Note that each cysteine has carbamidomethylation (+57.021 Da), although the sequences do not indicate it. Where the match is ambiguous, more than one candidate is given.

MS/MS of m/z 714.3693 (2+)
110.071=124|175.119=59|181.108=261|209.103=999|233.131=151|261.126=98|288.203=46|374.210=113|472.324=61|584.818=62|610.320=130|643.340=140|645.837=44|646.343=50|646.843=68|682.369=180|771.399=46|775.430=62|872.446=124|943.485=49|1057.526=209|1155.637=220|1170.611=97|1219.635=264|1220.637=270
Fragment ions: 175.119 (y1 +R) | 288.203 (y2 +L) | 472.324 (y4 +LA) | 775.430 (y7 +TSD) | 1219.635 (y11) | 610.320 (y11^2) | 645.837 (y12^2 +A) | 209.103 (b2 +HA) | 1155.637 (y11-CH4SO) | 181.108 (a2) | 682.369 (p-CH4SO^2) | 233.131 (int(M(+15.99)L-CO)) | 261.126 (int(M(+15.99)L)) | 110.071 (imm. H) | 646.343 (y12^2 M+1) | 646.843 (y12^2 M+2) | 1220.637 (y11 M+1)
Best hit: HAPSM(+15.99)LTSDLALR [99%]
Formula: C60H102N18O20S
Monoisotopic mass: 1426.7238 Da
Error: +0.1 ppm
Share of listed intensity explained: 79%
Cleavages seen: 6 of 12
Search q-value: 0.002
Observed mass: 1426.724 Da

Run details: The sample: material: biological traces on historical clothing; extract: SDS-PAGE single band, trypsin digest. Enzymatic digestion was performed using trypsin. Instrument for these spectra: Orbitrap Astral.